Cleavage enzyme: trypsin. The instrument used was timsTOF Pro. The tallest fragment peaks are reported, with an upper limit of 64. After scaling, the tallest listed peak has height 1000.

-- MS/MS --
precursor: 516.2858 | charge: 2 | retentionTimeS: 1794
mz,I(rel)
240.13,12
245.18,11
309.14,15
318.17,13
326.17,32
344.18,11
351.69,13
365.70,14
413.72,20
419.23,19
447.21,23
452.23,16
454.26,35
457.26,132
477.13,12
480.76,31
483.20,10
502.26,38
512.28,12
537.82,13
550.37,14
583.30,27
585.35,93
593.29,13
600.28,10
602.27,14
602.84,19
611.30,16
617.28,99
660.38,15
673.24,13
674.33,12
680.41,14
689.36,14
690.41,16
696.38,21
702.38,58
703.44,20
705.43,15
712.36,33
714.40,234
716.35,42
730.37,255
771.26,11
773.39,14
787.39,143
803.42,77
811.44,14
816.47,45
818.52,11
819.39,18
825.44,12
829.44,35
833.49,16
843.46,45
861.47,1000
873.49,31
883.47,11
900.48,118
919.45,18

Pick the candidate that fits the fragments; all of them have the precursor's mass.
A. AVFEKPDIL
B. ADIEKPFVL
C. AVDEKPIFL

Candidate A. Tally of matched b and y ions: 7 for A, 1 for B and 2 for C.

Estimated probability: 0.99
Explained peaks:
* 245.18 = y2
* 326.17 = int(PDI)
* 447.21 = b4
* 454.26 = int(KPDI)
* 457.26 = y4
* 480.76 = y8++
* 502.26 = int(FEKP)
* 585.35 = y5
* 696.38 = y6-H2O
* 714.40 = y6
* 787.39 = b7
* 843.46 = y7-H2O
* 861.47 = y7
* 900.48 = b8